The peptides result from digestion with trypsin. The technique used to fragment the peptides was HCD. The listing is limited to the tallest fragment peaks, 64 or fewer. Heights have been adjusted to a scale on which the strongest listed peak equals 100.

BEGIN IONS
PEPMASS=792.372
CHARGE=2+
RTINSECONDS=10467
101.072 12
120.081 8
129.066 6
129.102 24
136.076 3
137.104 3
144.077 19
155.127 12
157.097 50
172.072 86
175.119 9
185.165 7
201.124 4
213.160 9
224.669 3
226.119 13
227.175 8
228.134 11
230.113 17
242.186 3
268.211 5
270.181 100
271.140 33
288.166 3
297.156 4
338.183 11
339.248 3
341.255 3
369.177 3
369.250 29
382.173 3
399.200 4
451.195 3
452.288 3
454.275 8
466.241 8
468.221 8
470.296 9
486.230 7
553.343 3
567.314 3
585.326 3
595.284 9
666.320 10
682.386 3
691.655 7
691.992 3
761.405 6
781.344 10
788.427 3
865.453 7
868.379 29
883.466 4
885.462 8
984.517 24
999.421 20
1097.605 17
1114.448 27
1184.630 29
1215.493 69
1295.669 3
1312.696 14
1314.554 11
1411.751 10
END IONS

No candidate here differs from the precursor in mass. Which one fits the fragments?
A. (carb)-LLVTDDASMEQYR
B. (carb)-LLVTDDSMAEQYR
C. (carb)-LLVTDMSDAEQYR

C. Ion matches (b and y): 13 for A, 14 for B and 16 for C.

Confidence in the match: 99%
Marked peaks: Q immonium at 101.072 | a1 at 129.102 | Y immonium at 136.076 | b1 at 157.097 | y1 at 175.119 | internal-LV-CO at 185.165 | internal-VT at 201.124 | internal-LV at 213.160 | a2 at 242.186 | b2 at 270.181 | y2 at 338.183 | a3 at 341.255 | b3 at 369.250 | y6-H2O++ at 382.173 | b4-H2O at 452.288 | y3 at 466.241 | b4 at 470.296 | b5-H2O at 567.314 | b5 at 585.326 | y4 at 595.284 | y5 at 666.320 | y6 at 781.344 | y7 at 868.379 | y8 at 999.421 | y9 at 1114.448 | y10 at 1215.493 | y11 at 1314.554